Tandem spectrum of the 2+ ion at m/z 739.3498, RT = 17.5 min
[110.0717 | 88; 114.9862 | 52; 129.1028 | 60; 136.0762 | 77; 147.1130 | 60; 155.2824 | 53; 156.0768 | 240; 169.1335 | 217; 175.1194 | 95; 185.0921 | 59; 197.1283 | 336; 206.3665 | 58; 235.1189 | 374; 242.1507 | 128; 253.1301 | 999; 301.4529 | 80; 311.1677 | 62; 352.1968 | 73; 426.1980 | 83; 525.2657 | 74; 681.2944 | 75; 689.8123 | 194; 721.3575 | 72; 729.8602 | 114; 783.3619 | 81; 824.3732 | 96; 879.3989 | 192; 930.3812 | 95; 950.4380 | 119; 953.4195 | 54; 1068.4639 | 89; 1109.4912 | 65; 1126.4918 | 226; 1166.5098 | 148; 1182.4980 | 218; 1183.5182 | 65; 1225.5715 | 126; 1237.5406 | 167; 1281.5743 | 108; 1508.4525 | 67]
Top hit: VPVNDEEQTNVPH (confident)
Molecular formula: C62H96N18O24; Calculated monoisotopic mass: 1476.6845 Da; Bond coverage: 9 of 12; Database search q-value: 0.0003; Source protein: thioredoxin-disulfide reductase (NADPH) (txnrd3, A0A8M1PCD1); Neutral mass: 1476.685 Da; Termini: one end was not made by the enzyme; Residues the ladder does not order: Q8-N10
Ion assignments:
110.0717  H immonium
156.0768  y1
169.1335  a2
197.1283  b2
235.1189  y2-H2O
253.1301  y2
352.1968  y3
426.1980  internal-PVND
525.2657  b5
681.2944  y12-NH3 2+
689.8123  y12 2+
783.3619  b7
953.4195  y8
1068.4639  y9
1109.4912  b10-NH3
1126.4918  b10
1182.4980  y10
1225.5715  b11
1281.5743  y11

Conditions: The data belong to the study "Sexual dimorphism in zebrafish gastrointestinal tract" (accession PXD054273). The sample was taken from Danio rerio. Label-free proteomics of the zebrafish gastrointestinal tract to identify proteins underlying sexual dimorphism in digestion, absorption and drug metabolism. Conditions of this sample: material: gastrointestinal tract. The proteins had been digested by trypsin. Instrument: Q Exactive HF (fragmentation by HCD).